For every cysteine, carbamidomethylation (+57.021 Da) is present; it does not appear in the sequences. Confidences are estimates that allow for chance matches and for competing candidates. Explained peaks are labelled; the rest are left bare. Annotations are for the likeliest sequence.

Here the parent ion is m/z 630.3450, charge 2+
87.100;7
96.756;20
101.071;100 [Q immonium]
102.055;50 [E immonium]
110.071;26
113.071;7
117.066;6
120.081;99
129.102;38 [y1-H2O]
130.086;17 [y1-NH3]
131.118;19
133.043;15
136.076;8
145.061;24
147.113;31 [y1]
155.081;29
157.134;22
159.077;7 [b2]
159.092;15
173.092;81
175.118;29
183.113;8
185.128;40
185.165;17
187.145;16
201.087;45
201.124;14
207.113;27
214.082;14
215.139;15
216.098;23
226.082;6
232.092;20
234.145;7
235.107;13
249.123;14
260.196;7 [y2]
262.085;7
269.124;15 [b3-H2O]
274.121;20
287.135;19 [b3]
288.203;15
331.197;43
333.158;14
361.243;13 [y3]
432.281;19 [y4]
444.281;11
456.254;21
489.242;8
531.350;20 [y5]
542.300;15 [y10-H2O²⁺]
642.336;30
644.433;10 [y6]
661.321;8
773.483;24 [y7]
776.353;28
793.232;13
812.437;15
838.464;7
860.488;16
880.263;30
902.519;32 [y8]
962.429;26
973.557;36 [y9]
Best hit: ASQAEEIVATLK, 99%
Monoisotopic mass: 1258.6769 Da
Matched intensity: 31%
Bonds covered: 10 of 11
Protein match: tRNA-binding domain-containing protein (TRIADDRAFT_20863, B3RNJ1)
Position in protein: 13-24

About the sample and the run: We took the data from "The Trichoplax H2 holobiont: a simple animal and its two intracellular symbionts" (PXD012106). Sample source (organism): Trichoplax sp. H2. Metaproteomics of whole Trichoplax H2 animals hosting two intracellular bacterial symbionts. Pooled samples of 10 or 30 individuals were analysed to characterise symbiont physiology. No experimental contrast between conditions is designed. The sample was digested using trypsin. Acquisition details: instrument Q Exactive, fragmentation HCD.